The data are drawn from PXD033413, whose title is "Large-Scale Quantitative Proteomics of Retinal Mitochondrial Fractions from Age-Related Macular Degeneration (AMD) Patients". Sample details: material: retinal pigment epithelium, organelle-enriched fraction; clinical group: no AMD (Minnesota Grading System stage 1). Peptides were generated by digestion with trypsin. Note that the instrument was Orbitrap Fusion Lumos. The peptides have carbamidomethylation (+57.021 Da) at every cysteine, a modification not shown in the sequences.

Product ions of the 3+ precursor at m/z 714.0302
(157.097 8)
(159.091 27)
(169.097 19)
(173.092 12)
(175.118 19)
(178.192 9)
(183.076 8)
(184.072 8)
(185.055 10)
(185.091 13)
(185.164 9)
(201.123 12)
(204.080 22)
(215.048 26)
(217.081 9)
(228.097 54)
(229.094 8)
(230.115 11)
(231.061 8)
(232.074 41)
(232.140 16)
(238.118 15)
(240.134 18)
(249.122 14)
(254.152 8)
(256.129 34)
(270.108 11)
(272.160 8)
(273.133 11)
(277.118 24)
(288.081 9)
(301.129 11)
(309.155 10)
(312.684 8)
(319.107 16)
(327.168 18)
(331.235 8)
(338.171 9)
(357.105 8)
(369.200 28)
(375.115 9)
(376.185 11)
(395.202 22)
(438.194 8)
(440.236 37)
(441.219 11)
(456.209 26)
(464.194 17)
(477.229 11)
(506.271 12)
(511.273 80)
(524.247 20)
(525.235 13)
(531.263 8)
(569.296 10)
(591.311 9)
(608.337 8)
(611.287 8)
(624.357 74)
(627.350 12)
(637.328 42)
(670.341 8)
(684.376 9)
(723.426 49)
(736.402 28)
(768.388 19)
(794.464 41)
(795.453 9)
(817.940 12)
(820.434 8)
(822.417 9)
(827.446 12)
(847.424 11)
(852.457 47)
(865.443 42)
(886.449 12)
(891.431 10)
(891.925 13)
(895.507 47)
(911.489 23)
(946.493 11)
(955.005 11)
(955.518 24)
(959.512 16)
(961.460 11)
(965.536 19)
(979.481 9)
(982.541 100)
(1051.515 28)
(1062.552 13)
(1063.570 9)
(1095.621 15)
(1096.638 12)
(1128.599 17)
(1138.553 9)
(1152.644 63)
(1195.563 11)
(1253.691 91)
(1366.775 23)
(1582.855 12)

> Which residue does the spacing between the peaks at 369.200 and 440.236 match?
A difference of 71.036 is observed; it matches alanine (A), residue mass 71.037.

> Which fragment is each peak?
175.118 -> y1; 232.140 -> y2; 369.200 -> y3; 440.236 -> y4; 511.273 -> y5; 624.357 -> y6; 312.684 -> y6++; 723.426 -> y7; 794.464 -> y8; 895.507 -> y9; 982.541 -> y10; 1095.621 -> y11; 1152.644 -> y12; 1253.691 -> y13; 627.350 -> y13++; 1366.775 -> y14; 1582.855 -> y16; 827.446 -> y17++; 911.489 -> y19++; 955.005 -> y20++; 232.074 -> b2; 319.107 -> b3; 946.493 -> y20-NH3++; 204.080 -> a2; 157.097 -> SP-CO internal; 169.097 -> PA internal; 173.092 -> TA internal; 185.091 -> SP internal; 201.123 -> LS internal; 217.081 -> SE internal; 230.115 -> AAS internal; 238.118 -> SPA-H2O internal; 240.134 -> PAA internal; 254.152 -> ITG-H2O internal; 256.129 -> SPA internal; 272.160 -> ITG internal; 327.168 -> SPAA internal; 456.209 -> PAASE internal

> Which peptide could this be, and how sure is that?
ACSPAASEITGLSTAVLAAHGR
Probability: 0.99

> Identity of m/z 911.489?
mz=911.489; ion=y19++; description=the last 19 residues (PAASEITGLSTAVLAAHGR), charge 2+

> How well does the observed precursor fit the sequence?
We calculate m/z 714.0320, so the error is -2.6 ppm.